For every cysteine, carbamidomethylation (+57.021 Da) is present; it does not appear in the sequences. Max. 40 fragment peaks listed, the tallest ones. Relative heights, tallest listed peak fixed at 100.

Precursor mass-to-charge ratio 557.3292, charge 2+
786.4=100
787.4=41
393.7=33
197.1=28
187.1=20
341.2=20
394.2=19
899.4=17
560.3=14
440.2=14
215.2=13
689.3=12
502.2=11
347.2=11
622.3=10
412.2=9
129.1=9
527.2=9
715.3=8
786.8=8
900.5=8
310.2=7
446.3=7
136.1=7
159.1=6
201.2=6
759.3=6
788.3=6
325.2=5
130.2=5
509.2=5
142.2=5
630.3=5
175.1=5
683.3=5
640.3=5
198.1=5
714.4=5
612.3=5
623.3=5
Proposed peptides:
1. LTLPENVSLK (confidence 0.99)
Modifications: none | Molecular formula: C50H88N12O16 | Calculated mass: 1112.6441 Da | Share of listed intensity explained: 55% | Source protein: DUF928 domain-containing protein (Tery_4586, Q10W12) | Order not fixed by the main ion series: L1-T2, S8-K10
Matched peaks: 129.1 y1-H2O+, 187.1 a2+, 197.1 b2-H2O+, 215.2 b2+, 310.2 b3-H2O+, 347.2 y3+, 393.7 y7++, 446.3 y4+, 560.3 y5+, 640.3 a6+, 689.3 y6+, 786.4 y7+, 899.4 y8+, 900.5 y8+ 13C

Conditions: Organism: Trichodesmium erythraeum IMS101. The proteins were cleaved with trypsin. The instrument in this experiment was Orbitrap Fusion. Fragment masses are of low resolution, good to about 0.5 m/z.